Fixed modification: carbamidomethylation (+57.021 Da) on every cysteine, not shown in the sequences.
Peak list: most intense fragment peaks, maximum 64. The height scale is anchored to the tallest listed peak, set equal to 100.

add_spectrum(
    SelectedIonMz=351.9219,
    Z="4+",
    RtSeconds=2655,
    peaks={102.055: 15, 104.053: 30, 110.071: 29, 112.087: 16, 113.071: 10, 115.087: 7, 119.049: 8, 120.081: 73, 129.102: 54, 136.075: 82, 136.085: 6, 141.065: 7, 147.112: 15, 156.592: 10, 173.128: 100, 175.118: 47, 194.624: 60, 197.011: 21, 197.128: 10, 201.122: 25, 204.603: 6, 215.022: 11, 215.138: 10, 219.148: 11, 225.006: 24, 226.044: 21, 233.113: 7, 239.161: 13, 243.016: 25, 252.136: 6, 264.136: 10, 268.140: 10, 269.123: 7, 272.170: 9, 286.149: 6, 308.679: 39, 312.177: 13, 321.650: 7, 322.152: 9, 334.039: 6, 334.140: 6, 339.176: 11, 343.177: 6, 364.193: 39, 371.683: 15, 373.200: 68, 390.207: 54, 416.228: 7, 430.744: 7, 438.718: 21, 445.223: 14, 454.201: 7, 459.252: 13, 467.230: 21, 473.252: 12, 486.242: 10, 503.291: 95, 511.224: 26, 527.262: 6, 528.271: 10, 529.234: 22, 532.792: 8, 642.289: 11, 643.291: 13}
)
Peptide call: ERAN[Deamidated]GMELDGRR
How sure: 99%
Molecular formula: C54H93N21O21S | Precursor error: +0.7 ppm | Share of listed intensity explained: 34% | Backbone bonds with an ion: 8 of 11 | Measured neutral mass: 1403.658 Da | Order not fixed by the main ion series: E1-R2, A3-N4, G10-R11
Fragment assignments:
a1 102.055
immonium M 104.053
immonium R-NH3 112.087
y1 175.118
y3^2 194.624
y4^2 252.136
b2-H2O 268.140
b2-NH3 269.123
b2 286.149
y5^2 308.679
b3-H2O 339.176
y6-H2O^2 364.193
y6^2 373.200
y7^2 438.718
b4-H2O 454.201
y8^2 467.230
y4-NH3 486.242
b5-H2O 511.224
b5 529.234

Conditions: Organisms in this study: Homo sapiens and Mus musculus. For digestion, trypsin was used. Instrument used: Q Exactive.